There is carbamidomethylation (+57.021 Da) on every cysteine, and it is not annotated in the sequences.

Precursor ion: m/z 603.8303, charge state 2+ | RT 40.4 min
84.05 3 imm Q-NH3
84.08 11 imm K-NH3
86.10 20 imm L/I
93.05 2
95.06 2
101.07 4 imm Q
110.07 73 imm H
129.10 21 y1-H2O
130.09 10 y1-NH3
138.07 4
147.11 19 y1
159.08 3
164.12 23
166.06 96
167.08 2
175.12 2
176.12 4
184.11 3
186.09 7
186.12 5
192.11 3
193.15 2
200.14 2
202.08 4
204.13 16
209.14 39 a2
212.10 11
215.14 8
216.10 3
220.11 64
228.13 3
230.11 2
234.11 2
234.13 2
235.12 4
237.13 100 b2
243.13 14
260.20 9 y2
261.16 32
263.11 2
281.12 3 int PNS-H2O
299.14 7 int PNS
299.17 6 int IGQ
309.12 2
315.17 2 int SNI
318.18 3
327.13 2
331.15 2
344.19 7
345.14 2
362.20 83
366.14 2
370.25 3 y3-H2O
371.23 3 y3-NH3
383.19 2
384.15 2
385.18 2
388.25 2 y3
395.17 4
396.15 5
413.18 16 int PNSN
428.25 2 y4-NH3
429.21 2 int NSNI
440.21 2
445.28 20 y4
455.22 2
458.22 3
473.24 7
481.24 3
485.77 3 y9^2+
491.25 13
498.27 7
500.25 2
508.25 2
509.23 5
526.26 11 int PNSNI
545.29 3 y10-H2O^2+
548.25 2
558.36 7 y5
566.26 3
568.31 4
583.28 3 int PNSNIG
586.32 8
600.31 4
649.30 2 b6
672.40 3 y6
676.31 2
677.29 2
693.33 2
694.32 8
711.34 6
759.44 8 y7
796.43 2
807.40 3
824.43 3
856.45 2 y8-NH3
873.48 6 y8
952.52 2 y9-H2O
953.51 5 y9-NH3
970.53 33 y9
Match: VHPNSNIGQIK, probability 99%
Modified residues: none | Formula: C52H87N17O16 | Calculated mass: 1205.6517 Da | Mass error: -4.7 ppm | Share of listed intensity explained: 46% | Backbone bonds with an ion: 9 of 10 | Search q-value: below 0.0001

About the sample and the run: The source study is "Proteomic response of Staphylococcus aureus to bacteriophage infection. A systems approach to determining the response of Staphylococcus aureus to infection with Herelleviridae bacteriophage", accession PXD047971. The sample analysed here came from Staphylococcus aureus. The study asks how a phage-resistant clinical Staphylococcus aureus strain of sequence type 239 responds to infection with a Herelleviridae phage. Exponential cultures were either infected with phage vB_SauM-515A1 at MOI 10 or left uninfected for 30 min, in three biological replicates, and analysed by proteomics alongside transcriptomics. Conditions of this sample: strain: SA191REV (sequence type 239); material: cells; medium: LB. Proteolysis: trypsin. The instrument was Q Exactive HF.